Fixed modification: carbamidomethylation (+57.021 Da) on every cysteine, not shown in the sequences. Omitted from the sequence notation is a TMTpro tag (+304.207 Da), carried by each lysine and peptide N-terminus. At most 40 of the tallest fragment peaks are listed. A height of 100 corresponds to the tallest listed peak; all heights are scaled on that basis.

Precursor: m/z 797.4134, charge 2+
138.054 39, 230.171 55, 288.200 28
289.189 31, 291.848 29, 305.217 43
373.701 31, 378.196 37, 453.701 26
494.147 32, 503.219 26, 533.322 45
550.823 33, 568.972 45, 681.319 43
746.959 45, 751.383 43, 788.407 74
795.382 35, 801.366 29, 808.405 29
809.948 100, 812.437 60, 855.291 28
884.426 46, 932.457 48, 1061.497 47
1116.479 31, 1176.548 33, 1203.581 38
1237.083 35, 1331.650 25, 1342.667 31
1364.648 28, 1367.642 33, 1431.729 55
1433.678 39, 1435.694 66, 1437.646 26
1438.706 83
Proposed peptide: LDEQCSAIPTR - 90%
PTMs: only the fixed ones
Elemental formula: C60[13C]7H113N17[15N]2O23S
Precursor mass error: -1.9 ppm
Bonds covered: 3 of 10
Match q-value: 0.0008
Source protein: Anaphase-promoting complex subunit 4 (ANAPC4, Q9UJX5)
Taxon: Homo sapiens
Neutral mass: 1592.812 Da
Fragment annotation:
  305.217 cleaved tag
  533.322 b2
  788.407 precursor-H2O^2
  932.457 y8
  1061.497 y9
  1176.548 y10
  1203.581 b8-H2O

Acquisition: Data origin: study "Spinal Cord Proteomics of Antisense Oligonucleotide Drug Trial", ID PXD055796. The analysed material came from Homo sapiens. Experimental condition: run type: fraction series; material: spinal cord tissue; extract: high-pH reversed-phase peptide fraction; fraction: 55. Digestion of the proteins employed trypsin. Instrument used: Orbitrap Astral. Fragmentation used: HCD.